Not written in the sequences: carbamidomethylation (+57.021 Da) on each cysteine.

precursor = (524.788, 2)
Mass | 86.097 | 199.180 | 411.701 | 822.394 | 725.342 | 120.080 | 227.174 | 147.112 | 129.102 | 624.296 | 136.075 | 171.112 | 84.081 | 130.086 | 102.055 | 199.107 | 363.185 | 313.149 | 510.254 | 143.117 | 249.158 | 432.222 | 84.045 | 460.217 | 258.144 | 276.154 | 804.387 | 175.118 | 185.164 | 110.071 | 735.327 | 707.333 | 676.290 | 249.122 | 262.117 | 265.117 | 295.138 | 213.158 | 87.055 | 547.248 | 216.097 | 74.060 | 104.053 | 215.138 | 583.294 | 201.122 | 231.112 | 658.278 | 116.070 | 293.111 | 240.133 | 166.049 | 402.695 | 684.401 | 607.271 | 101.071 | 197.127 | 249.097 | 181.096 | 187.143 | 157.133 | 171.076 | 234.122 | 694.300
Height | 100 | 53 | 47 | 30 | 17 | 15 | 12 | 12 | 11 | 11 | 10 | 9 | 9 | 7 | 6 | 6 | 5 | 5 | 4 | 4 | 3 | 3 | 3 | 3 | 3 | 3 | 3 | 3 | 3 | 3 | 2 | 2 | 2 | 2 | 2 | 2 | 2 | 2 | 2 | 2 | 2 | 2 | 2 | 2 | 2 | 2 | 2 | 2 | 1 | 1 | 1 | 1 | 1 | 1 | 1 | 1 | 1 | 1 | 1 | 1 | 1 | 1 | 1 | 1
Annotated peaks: 74.060 immonium T, 84.045 immonium E-H2O, 84.081 immonium K-NH3, 86.097 immonium L/I, 87.055 immonium N, 102.055 immonium E, 120.080 immonium F, 129.102 y1-H2O, 130.086 y1-NH3, 147.112 y1, 171.112 int. PT-CO, 181.096 int. PT-H2O, 199.107 int. PT, 199.180 a2, 216.097 int. TN, 227.174 b2, 234.122 int. NF-CO, 258.144 y2-H2O, 262.117 int. NF, 276.154 y2, 295.138 int. PTN-H2O, 313.149 int. PTN, 363.185 y3, 402.695 y7-H2O++, 411.701 y7++, 460.217 int. PTNF, 510.254 y4, 547.248 int. PTNFS, 607.271 y5-NH3, 624.296 y5, 676.290 int. PTNFSE, 707.333 y6-H2O, 725.342 y6, 804.387 y7-H2O, 822.394 y7
Proposed sequence: LLPTNFSEK
Certainty: 99%
Modifications: none | Calculated monoisotopic mass: 1047.5601 Da | Share of listed intensity explained: 86% | Species: Sparus aurata | Residues whose order the peaks leave open: none

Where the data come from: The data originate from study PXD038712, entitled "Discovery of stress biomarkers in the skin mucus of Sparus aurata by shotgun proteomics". Species of origin: Sparus aurata. Protein cleavage by trypsin. Instrument = Q Exactive.